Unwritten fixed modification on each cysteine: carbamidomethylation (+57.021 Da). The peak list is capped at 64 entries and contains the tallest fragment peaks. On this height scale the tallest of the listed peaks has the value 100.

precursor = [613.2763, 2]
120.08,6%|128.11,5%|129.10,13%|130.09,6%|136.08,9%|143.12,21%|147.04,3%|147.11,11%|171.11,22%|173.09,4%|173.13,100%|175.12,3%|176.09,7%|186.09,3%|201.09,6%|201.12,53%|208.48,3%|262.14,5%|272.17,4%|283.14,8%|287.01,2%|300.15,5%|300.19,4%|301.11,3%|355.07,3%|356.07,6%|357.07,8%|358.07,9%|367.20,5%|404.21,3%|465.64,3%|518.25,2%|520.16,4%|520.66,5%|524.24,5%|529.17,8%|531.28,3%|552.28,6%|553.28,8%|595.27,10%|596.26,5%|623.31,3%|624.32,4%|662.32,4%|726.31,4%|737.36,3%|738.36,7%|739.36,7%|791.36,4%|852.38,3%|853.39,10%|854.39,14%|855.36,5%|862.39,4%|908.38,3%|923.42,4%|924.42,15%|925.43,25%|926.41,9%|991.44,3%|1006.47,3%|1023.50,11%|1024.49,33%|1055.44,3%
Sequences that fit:
1. VAEAEMATM[Oxidation]EK - confident
Matched intensity: 20%
Cleavages seen: 6 of 10
Observed mass: 1224.538 Da
Assigned peaks: [(129.10, "y1-H2O+"), (130.09, "y1-NH3+"), (143.12, "a2+"), (147.11, "y1+"), (171.11, "b2+"), (300.15, "b3+"), (524.24, "y4+"), (531.28, "y5-CH4SO+"), (662.32, "y6-CH4SO+"), (726.31, "y6+"), (791.36, "y7-CH4SO+"), (855.36, "y7+"), (862.39, "y8-CH4SO+"), (908.38, "y8-H2O+"), (991.44, "y9-CH4SO+"), (1055.44, "y9+")]

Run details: Protease used: trypsin. MS instrument: Q Exactive | fragmentation: HCD.